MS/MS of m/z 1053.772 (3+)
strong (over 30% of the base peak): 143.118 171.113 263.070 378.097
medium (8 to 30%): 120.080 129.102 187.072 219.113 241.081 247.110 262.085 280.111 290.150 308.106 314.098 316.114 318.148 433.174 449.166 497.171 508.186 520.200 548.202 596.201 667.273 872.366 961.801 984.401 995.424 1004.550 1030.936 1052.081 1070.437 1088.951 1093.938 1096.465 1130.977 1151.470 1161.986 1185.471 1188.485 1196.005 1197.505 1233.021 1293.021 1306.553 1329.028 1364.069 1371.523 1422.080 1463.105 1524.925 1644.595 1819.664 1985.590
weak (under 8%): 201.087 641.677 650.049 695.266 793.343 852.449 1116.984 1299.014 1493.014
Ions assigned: 1070.437 y9; 1185.471 y10; 1371.523 y12; 1819.664 y15; 1161.986 y19 2+; 1197.505 y20 2+; 1233.021 y21 2+; 1306.553 y22 2+; 1364.069 y23 2+; 171.113 b2; 318.148 b3; 433.174 b4; 548.202 b5; 695.266 b6; 984.401 b9; 187.072 y2-H2O; 316.114 y3-H2O; 1188.485 y20-H2O 2+; 143.118 a2; 290.150 a3; 667.273 a6; 201.087 internal AE; 219.113 internal FA; 247.110 internal VM(ox); 262.085 internal TC(cam); 263.070 internal M(ox)D; 280.111 internal C(cam)F-CO; 308.106 internal C(cam)F; 378.097 internal M(ox)DD; 449.166 internal KC(cam)C(cam); 508.186 internal C(cam)FAE; 520.200 internal C(cam)C(cam)KA; 120.080 imm(F)
Best candidate: AVM(ox)DDFAAFVEKC(cam)C(cam)KADDKETC(cam)FAEEG
Posterior probability: 0.90
Not ruled out: none close
Cleavages seen: 12 of 26
Organism: Homo sapiens
Residues the ladder does not order: A1-V2, V10-K12, C13-K15, A16-D17, K19-G27

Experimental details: The sample was obtained from Homo sapiens. Spectra were acquired by HCD fragmentation.